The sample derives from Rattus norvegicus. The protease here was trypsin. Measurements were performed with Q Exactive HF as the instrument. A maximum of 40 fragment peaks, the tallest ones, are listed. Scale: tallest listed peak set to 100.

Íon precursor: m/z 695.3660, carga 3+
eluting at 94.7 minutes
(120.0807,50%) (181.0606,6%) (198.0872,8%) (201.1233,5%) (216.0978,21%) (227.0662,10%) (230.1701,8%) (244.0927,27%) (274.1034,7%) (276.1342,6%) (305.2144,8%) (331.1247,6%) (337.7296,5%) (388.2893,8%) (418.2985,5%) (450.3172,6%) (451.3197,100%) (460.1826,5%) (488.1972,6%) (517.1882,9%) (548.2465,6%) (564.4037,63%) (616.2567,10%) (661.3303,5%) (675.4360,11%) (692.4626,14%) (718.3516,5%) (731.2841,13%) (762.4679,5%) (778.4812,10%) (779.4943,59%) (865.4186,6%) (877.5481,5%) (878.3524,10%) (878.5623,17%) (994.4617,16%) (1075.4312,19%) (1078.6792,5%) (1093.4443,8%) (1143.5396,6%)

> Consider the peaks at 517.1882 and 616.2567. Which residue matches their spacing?
The gap is 99.0685, which matches valine (V), residue mass 99.0684.

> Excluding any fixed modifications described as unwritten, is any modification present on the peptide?
Yes, report a TMTpro tag on K16.

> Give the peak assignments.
[(451.3197, "y1 +K(+304.21)"), (564.4037, "y2 +L"), (692.4626, "y3 +Q"), (779.4943, "y4 +S"), (878.5623, "y5 +V"), (1078.6792, "y7 +SL"), (244.0927, "b2 +DQ"), (331.1247, "b3 +S"), (517.1882, "b5 +GE"), (616.2567, "b6 +V"), (731.2841, "b7 +D"), (878.3524, "b8 +F"), (1093.4443, "b10 +QS"), (675.4360, "y3-NH3"), (762.4679, "y4-NH3"), (227.0662, "b2-NH3"), (1075.4312, "b10-H2O"), (216.0978, "a2"), (201.1233, "int(SL)"), (274.1034, "int(SGE)"), (276.1342, "int(FQ)"), (120.0807, "immonium F"), (305.2144, "tag ion")]

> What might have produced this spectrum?
1. DQSGEVDFQSLVSQLK(+304.21) (99%)

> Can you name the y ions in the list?
y1, y2, y3, y4, y5 and y7.